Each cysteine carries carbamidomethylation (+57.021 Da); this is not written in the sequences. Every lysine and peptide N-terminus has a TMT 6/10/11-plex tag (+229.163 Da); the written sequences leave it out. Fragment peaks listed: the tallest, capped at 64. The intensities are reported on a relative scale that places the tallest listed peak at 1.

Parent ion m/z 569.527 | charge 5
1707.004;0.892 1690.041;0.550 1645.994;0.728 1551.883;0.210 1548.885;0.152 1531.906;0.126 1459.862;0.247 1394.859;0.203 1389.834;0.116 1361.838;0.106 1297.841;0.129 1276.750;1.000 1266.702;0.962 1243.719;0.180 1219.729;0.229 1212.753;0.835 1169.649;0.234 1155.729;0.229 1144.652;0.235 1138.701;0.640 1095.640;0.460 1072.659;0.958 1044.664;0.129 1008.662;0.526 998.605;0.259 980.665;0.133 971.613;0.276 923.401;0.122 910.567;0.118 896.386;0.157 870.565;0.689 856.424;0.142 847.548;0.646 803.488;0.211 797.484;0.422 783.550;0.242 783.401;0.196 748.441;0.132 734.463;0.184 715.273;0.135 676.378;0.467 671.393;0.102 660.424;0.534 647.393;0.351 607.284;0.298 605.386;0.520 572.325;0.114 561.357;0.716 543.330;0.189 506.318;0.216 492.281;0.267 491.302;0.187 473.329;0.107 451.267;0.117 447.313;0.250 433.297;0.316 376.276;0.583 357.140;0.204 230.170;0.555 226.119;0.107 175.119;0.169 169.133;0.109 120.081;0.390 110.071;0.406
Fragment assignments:
| m/z | ion |
|---|---|
| 376.28 | y1 +K |
| 447.31 | y2 +A |
| 561.36 | y3 +N |
| 660.42 | y4 +V |
| 797.48 | y5 +H |
| 910.57 | y6 +L |
| 1169.65 | y9 +GSD |
| 1266.70 | y10 +P |
| 734.46 | b2 +M[Oxidation]K |
| 847.55 | b3 +L |
| 1072.66 | b5 +PQ |
| 1219.73 | b6 +F |
| 1276.75 | b7 +G |
| 1389.83 | b8 +I |
| 783.55 | b3-CH4SO |
| 1008.66 | b5-CH4SO |
| 1155.73 | b6-CH4SO |
| 1212.75 | b7-CH4SO |
| 1044.66 | a5 |
| 1361.84 | a8 |
| 357.14 | internal PGSD |
| 607.28 | internal PGSDLH |
| 110.07 | Imm-H |
| 120.08 | Imm-F |
| 230.17 | whole tag |
First choice: M[Oxidation]KLPQFGISTPGSDLHVNAK (near certain)
Modified residues: oxidation on M1
Molecular formula: C119[13C]12H214N29[15N]3O35S
Matched intensity: 51%
Cleavages seen: 14 of 19
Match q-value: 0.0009
Observed mass: 2842.599 Da
Residues whose order the peaks leave open: M1-K2, P4-Q5, S9-T10, G12-D14

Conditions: Species sampled: Homo sapiens. The proteins were cleaved with trypsin. Mass spectrometer used: Q Exactive HF-X. Fragments with a clear isotope pattern were recalculated as singly charged ions.